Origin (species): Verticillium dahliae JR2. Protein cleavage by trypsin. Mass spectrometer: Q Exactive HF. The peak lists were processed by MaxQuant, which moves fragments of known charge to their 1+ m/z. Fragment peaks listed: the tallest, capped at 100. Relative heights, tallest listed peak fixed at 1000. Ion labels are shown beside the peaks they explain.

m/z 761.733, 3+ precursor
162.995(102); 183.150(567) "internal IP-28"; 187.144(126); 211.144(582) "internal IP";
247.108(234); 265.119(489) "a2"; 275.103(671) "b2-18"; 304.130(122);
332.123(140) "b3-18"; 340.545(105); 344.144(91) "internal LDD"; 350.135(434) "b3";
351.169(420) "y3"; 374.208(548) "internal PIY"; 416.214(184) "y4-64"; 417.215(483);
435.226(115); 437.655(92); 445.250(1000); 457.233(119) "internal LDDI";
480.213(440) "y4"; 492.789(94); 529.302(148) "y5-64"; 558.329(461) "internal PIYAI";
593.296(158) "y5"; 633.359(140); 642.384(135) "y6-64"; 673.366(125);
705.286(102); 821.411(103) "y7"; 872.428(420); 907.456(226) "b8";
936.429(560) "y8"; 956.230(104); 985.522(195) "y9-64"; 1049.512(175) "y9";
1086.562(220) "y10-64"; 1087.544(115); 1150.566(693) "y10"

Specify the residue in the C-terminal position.
Lysine (K).

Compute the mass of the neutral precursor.
Neutral mass: 2282.177 Da; formula: (m/z − 1.00728) × 3.

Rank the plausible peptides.
EYGIPIYAILTLDDIIEGM(ox)K - 0.99